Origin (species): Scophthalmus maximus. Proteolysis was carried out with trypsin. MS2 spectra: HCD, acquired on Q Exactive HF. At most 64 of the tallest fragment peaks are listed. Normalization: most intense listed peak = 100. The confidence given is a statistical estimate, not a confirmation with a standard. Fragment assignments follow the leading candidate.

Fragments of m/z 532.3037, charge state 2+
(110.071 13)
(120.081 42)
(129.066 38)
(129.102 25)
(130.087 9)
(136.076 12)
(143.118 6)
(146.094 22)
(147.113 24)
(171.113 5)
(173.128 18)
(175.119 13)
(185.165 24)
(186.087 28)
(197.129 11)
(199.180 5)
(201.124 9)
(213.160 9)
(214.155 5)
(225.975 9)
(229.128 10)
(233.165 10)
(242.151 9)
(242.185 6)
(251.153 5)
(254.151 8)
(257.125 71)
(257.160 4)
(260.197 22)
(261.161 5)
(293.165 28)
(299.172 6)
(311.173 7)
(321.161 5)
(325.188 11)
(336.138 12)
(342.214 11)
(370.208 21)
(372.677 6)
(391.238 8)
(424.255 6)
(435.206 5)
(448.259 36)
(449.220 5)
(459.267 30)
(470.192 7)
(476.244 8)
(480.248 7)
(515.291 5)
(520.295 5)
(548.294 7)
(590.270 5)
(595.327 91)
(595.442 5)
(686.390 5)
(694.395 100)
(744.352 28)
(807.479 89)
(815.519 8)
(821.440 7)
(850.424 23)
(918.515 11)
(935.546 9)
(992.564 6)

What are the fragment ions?
694.395 [y(6)+], 595.327 [y(5)+], 807.479 [y(7)+], 257.125 [b(3)+], 120.081 [immonium F], 129.066 [b(2)+], 448.259 [y(4)+], 186.087 [internal-GQ], 129.102 [y(1)-H2O+], 147.113 [y(1)+], 185.165 [internal-LV-CO], 260.197 [y(2)+], 370.208 [b(4)+], 336.138 [internal-FGM], 342.214 [a(4)+], 918.515 [y(8)-NH3+], 229.128 [a(3)+], 935.546 [y(8)+], 130.087 [y(1)-NH3+], 213.160 [internal-LV], 242.151 [internal-QL], 391.238 [y(3)+], 992.564 [y(9)+], 299.172 [internal-GQL], 242.185 [y(2)-H2O+], 435.206 [internal-VFGM], 449.220 [internal-FGML], 214.155 [internal-QL-CO]

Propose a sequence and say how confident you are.
AGQLVFGMLK
ID confidence: firm

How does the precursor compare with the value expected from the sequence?
The error is +3.1 ppm, given a calculated m/z of 532.3021.

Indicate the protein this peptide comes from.
purine-nucleoside phosphorylase (SMAX5B_006013, A0A2U9BI66), residues 270 to 279 (not unique: other genes encoding it, 1).

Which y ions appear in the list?
y1, y2, y3, y4, y5, y6, y7, y8 and y9.